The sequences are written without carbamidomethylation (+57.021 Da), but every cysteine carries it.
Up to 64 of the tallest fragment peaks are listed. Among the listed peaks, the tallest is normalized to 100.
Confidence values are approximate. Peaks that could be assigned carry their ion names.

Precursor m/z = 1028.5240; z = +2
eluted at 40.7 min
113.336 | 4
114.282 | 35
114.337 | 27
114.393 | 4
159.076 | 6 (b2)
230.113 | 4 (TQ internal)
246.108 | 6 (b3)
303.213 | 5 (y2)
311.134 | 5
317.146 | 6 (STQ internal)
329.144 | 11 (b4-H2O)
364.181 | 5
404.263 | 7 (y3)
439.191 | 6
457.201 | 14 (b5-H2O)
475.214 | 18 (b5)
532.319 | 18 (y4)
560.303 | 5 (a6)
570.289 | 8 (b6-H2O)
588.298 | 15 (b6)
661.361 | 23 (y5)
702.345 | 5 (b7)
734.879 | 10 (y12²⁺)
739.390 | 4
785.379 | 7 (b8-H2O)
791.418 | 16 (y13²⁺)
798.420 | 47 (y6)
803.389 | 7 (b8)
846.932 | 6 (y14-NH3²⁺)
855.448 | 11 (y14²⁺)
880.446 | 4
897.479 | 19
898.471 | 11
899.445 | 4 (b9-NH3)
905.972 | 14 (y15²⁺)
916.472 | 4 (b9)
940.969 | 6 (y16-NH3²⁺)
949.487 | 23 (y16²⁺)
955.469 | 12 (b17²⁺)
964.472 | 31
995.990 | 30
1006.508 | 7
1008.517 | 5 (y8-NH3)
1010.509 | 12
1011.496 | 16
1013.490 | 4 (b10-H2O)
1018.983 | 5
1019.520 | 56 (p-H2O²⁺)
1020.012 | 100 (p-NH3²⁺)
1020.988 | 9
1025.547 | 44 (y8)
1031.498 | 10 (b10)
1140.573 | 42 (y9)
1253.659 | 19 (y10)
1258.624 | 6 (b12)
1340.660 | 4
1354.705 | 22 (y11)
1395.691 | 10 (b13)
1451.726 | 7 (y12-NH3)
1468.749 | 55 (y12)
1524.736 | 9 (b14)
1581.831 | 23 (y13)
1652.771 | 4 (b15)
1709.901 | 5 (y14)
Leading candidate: SASTQINTIDQVHEQTRK (secure, 99%)
Modified residues: none; Mass error: -0.5 ppm

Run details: The digest was prepared with trypsin. Instrument = Orbitrap Exploris 480; fragmentation = HCD.